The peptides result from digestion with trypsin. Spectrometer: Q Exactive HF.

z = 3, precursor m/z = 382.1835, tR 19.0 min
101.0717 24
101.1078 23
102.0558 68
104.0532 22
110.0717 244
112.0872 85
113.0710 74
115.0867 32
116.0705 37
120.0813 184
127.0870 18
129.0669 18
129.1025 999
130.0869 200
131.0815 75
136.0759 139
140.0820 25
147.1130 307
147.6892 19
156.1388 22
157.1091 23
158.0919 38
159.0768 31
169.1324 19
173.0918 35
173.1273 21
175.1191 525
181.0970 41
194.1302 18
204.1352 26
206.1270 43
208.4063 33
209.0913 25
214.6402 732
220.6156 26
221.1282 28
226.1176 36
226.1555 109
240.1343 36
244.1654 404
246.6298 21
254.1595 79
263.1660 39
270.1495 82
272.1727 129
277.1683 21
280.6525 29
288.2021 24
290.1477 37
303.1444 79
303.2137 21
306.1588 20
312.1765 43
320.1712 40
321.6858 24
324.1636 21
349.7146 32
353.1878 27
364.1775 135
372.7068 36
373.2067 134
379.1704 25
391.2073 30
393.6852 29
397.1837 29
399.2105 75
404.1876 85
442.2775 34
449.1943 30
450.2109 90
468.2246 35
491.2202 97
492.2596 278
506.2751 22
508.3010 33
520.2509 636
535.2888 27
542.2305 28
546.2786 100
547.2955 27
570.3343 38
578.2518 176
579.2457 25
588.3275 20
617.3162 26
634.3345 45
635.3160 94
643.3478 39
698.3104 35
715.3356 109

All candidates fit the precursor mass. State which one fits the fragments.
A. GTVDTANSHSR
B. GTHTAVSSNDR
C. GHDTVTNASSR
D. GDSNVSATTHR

B.

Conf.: 99%
Peak labels:
mz,ion
110.0717,immonium H
112.0872,immonium R-NH3
131.0815,a2
157.1091,y1-H2O
158.0919,y1-NH3
159.0768,b2
175.1191,y1
290.1477,y2
379.1704,b4-H2O
397.1837,b4
404.1876,y3
450.2109,b5-H2O
468.2246,b5
491.2202,y4
578.2518,y5